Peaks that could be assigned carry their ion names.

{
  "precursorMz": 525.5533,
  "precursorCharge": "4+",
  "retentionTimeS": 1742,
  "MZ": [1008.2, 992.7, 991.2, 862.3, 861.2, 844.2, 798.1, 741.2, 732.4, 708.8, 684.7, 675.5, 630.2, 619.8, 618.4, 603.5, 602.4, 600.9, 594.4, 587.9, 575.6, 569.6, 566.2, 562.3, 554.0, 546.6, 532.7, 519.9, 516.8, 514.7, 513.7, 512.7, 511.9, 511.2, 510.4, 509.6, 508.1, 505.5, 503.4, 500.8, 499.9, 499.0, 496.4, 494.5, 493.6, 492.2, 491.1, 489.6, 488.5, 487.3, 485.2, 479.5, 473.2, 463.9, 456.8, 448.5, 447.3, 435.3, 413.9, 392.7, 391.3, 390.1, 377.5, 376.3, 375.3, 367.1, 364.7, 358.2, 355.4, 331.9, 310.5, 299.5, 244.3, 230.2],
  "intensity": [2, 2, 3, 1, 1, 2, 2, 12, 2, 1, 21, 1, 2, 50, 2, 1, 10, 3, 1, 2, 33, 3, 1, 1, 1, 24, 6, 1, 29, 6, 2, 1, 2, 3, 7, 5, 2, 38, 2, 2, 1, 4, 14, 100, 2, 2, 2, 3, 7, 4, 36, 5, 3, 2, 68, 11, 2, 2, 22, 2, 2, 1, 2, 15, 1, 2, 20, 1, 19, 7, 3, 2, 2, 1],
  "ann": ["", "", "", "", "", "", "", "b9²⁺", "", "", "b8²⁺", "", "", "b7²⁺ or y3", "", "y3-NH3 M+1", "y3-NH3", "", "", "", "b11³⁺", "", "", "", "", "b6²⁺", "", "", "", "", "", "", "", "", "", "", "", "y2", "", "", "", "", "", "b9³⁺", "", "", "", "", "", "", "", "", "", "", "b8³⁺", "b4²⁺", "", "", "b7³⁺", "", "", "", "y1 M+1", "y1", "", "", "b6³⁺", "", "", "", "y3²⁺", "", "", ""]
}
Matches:
* [+229.1629]-HGK[+229.1629]NPVM[+15.9949]ELNEK[+229.1629], 0.99
Modified residues: a TMT 6/10/11-plex tag on the N-terminus, a TMT 6/10/11-plex tag on K3, oxidation on M7 and a TMT 6/10/11-plex tag on K12
Elemental formula: C83[13C]12H158N21[15N]3O26S
Calculated mass: 2098.1813 Da
Share of listed intensity explained: 65%
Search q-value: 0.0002
Protein match: Interleukin enhancer-binding factor 3 (ILF3, Q12906)
Residues: 524-535
Residues the ladder does not order: H1-N4, P5-V6

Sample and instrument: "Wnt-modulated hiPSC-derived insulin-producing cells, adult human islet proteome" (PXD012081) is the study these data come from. Source species: Homo sapiens. Proteolytic enzyme: trypsin. MS instrument: Orbitrap Fusion | fragmentation: CID. MS2 resolution: low (0.5 m/z tolerance).